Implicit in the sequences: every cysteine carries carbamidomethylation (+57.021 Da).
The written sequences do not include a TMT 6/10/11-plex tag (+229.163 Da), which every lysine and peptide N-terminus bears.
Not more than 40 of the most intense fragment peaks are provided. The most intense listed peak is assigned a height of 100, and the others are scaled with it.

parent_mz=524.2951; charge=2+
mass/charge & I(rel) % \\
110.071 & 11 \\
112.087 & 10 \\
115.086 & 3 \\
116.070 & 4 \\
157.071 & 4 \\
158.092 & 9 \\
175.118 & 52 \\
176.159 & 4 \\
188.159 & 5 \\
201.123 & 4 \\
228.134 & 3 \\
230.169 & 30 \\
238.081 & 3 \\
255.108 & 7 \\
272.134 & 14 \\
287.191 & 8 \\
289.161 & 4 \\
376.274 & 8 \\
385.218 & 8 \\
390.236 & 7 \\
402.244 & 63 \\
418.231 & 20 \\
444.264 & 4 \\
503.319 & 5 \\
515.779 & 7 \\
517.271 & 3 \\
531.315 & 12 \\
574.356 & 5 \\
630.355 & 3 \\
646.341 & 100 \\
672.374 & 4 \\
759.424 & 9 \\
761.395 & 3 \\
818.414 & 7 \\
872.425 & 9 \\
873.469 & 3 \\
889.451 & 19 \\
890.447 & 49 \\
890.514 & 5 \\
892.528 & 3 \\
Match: GMIDINR
Conf.: 0.99
Calculated mass: 1046.5746 Da
Intensity explained: 70%
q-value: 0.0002
Organism: Nematostella vectensis
Observed mass: 1046.576 Da
Residues whose order the peaks leave open: none
Labelled peaks: 646.341 -> b4; 402.244 -> y3; 175.118 -> y1; 230.169 -> cleaved tag; 418.231 -> b2; 272.134 -> y2-NH3; 531.315 -> b3; 112.087 -> imm R-NH3; 158.092 -> y1-NH3; 759.424 -> b5; 287.191 -> b1; 385.218 -> y3-NH3; 390.236 -> a2; 515.779 -> p-NH3++; 503.319 -> a3; 289.161 -> y2; 517.271 -> y4; 630.355 -> y5; 873.469 -> b6; 228.134 -> int IN; 761.395 -> y6

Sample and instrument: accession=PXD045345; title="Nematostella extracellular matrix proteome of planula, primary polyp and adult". The specimen is from Nematostella vectensis. Sample conditions: material: decellularized mesoglea (extracellular matrix). Digestion protease: trypsin. Analysis was carried out on Q Exactive.